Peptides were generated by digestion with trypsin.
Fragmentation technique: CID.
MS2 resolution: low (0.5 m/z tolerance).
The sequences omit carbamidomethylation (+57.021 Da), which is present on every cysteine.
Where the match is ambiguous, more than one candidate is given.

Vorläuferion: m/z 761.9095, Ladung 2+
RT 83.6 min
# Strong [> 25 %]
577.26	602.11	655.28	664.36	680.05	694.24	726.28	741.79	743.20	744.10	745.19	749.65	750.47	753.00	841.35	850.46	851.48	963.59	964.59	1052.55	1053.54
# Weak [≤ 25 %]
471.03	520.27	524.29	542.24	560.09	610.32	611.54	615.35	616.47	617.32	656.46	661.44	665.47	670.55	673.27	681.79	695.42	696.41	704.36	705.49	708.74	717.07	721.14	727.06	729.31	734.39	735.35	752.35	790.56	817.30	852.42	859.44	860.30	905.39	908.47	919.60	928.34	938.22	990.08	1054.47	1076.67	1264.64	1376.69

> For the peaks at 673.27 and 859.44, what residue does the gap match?
The interval measures 186.17 and matches tryptophan (W), residue mass 186.08.

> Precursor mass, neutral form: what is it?
1521.804 Da, calculated as (m/z − 1.00728) × 2.

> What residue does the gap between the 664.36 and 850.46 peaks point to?
Observed 186.10, residue mass 186.08, matched to tryptophan (W).

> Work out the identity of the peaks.
ion	m/z
y4	520.27
y5 +G	577.26
y6 +S	664.36
y7 +W	850.46
y8 +L	963.59
y9 +L	1076.67
y11 +TS	1264.64
b5	560.09
b6 +L	673.27
b7 +W	859.44
b12	1376.69
b5-H2O	542.24
b6-H2O	655.28
b7-H2O	841.35
b8-H2O	928.34
prec-H2O 2+	753.00
b6-H2O isotope	656.46
y6 isotope	665.47
y7 isotope	851.48
y8 isotope	964.59

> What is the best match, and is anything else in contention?
EETSLLWSGFLLK
Match probability: 99%
Lower-ranked matches: none found

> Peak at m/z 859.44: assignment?
Peak at m/z 859.44, assigned b7: the first 7 residues (EETSLLW), charge 1+.